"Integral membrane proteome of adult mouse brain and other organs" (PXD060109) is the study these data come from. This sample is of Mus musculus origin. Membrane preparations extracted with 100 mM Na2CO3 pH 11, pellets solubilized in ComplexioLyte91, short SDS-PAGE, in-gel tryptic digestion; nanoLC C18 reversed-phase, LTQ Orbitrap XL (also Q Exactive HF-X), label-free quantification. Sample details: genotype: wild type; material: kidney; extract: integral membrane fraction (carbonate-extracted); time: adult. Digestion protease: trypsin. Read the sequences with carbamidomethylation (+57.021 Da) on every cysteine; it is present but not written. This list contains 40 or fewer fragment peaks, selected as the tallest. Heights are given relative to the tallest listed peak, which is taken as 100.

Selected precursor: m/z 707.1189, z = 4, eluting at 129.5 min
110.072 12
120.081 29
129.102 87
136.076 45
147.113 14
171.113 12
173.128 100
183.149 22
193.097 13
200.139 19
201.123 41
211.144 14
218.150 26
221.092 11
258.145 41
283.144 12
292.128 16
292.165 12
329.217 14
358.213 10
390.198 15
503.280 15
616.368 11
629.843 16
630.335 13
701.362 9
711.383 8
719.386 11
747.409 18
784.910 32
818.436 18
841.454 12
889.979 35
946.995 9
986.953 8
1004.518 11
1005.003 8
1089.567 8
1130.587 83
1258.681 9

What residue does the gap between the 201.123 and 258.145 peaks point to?
Observed difference: 57.022. Matching residue: glycine (G). Residue mass: 57.021.

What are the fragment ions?
y1 +K: 147.113
y2 +A: 218.150
y4 +GD: 390.198
y5 +L: 503.280
y6 +L: 616.368
y7 +M: 747.409
y11: 1130.587
y12 +K: 1258.681
y12²⁺: 629.843
y13²⁺ +Y: 711.383
y14²⁺ +F: 784.910
y15²⁺ +I: 841.454
y16²⁺ +P: 889.979
y17²⁺ +N: 946.995
y20²⁺ +AVD: 1089.567
b2 +SL: 201.123
b3 +G: 258.145
b9: 818.436
b19²⁺: 1004.518
y1-H2O: 129.102
y2-H2O: 200.139
b8-H2O: 701.362
a2: 173.128
internal LG: 171.113
internal PI-CO: 183.149
internal GY-CO: 193.097
internal PI: 211.144
internal GY: 221.092
internal GYA: 292.128
internal YK: 292.165
internal PIF: 358.213
immonium F: 120.081
immonium Y: 136.076

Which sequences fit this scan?
SLGVGYAAVDNPIFYKPNTAMLLGDAK (prob. 99%)

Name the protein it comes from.
NAD(P) transhydrogenase, mitochondrial (Nnt, Q61941), residues 1044 to 1070.